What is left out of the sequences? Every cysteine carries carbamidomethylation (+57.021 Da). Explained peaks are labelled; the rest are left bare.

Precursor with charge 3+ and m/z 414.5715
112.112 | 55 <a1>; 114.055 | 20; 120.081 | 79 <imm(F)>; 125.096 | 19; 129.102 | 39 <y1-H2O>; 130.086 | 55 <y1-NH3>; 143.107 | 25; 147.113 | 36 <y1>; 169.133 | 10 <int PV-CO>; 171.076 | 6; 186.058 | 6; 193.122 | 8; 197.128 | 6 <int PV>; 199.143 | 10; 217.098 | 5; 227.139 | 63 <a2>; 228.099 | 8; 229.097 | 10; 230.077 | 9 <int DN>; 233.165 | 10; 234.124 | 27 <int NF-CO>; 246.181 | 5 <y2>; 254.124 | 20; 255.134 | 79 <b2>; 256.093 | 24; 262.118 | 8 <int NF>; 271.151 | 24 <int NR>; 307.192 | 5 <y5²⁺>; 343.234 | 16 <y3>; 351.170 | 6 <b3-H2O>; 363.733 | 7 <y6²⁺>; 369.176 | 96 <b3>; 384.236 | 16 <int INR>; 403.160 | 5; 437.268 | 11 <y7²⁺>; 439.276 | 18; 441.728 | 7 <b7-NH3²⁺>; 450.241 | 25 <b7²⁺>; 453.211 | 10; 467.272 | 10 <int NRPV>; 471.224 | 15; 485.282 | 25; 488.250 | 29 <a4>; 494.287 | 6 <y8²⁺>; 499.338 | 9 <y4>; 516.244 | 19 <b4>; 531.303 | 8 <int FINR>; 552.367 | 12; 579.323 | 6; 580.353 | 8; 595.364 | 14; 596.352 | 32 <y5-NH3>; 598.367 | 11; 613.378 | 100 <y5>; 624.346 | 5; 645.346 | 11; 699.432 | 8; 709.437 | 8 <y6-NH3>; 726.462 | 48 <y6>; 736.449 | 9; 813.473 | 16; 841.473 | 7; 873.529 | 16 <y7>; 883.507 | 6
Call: [+26.0157]-LDNFINRPVK, probability 90%
Modifications: an acetaldehyde adduct on the N-terminus | Precursor error: -0.1 ppm | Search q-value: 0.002 | Protein match: Bifunctional ligase/repressor BirA (birA, P06709) | Position in protein: 268-277 | Measured neutral mass: 1240.693 Da | Order not shown by the fragments: L1-D2

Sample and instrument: Source organism: Homo sapiens. Proteins were subjected to digestion with trypsin. Run on Q Exactive, fragmented with HCD.